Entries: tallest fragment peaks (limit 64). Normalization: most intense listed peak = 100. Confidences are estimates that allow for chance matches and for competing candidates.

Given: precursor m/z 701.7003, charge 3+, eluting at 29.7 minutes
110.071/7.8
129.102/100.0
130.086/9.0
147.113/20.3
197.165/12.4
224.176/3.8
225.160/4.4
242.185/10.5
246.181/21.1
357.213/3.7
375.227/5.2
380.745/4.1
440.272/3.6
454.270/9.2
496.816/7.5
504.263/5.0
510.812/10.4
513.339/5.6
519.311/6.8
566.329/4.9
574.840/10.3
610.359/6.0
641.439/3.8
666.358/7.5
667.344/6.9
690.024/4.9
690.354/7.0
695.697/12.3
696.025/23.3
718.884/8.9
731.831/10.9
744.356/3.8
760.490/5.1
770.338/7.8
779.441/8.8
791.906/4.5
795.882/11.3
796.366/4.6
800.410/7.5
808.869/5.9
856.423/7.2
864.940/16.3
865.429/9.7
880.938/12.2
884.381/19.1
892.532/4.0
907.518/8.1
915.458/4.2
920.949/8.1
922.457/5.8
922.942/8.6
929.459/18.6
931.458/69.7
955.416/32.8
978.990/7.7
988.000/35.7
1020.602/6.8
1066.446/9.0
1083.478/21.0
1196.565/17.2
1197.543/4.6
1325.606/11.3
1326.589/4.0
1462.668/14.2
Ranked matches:
- KLTGIKHELQANCYEEVK [near certain]
Modifications: none | Formula: C92H151N25O29S | Theoretical neutral mass: 2102.0830 Da | Bonds covered: 16 of 17 | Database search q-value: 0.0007 | Residues whose order the peaks leave open: G4-I5
Assignments: [(129.102, "y1-18"), (931.458, "y16(2+)"), (988.000, "y17(2+)"), (955.416, "y8"), (696.025, "precursor-17(3+)"), (246.181, "y2"), (1083.478, "y9"), (147.113, "y1"), (884.381, "y7"), (929.459, "b16(2+)"), (1196.565, "y10"), (864.940, "b15(2+)"), (1462.668, "y12"), (695.697, "precursor-18(3+)"), (880.938, "y15(2+)"), (795.882, "y13(2+)"), (1325.606, "y11"), (731.831, "y12(2+)"), (242.185, "b2"), (510.812, "b9(2+)"), (574.840, "b10(2+)"), (454.270, "b8(2+)"), (130.086, "y1-17"), (1066.446, "y9-17"), (718.884, "b13(2+)"), (922.942, "y16-17(2+)"), (920.949, "b16-17(2+)"), (110.071, "H immonium"), (770.338, "y6"), (978.990, "b17(2+)"), (800.410, "b14(2+)"), (856.423, "b15-17(2+)"), (610.359, "b11(2+)"), (922.457, "y16-18(2+)"), (513.339, "b5"), (375.227, "y3"), (760.490, "b7-18"), (504.263, "y4"), (566.329, "b10-17(2+)"), (791.906, "b14-17(2+)"), (225.160, "b2-17"), (380.745, "b7-18(2+)"), (224.176, "b2-18"), (641.439, "b6"), (357.213, "y3-18")]

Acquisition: Species in the dataset: Homo sapiens and Mus musculus. Experimental condition: strain: C57BL/6; material: cerebellum; genotype: Sacs knockout; extract: whole tissue lysate (8 M urea); method: Orbitrap Exploris 480. Digest: trypsin. Fragmentation by HCD.